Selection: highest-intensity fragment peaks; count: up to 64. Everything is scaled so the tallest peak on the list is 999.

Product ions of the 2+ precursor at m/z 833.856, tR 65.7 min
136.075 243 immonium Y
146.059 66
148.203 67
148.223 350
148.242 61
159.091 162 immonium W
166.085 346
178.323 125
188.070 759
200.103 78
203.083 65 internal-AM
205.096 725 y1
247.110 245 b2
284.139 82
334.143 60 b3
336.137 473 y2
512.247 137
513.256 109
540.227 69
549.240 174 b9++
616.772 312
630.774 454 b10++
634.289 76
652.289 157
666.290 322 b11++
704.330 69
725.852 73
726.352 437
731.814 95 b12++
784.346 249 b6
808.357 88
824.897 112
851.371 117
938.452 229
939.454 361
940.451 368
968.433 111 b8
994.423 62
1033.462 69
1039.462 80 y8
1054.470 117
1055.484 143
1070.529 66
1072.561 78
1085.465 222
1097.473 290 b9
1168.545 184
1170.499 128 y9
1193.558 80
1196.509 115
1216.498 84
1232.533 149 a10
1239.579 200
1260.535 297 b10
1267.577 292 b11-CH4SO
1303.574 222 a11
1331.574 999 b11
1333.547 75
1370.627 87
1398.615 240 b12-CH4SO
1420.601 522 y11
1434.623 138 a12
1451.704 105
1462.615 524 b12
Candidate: VM(+15.99)SYMRPSEYAMW (prob. 0.99)
Mods: oxidation on M2
Explained intensity: 53%
Cleavages seen: 10 of 12
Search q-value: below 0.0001
Residues whose order the peaks leave open: V1-M2, P7-S8

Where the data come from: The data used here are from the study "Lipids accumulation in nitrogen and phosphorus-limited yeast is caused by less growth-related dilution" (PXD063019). Organisms in this study: Yarrowia lipolytica and Rhodotorula toruloides. Sample details: strain: IFO0880; material: cells; method: label-free data-dependent acquisition, Orbitrap Fusion Lumos. Protein cleavage by trypsin. Fragmentation was carried out by HCD.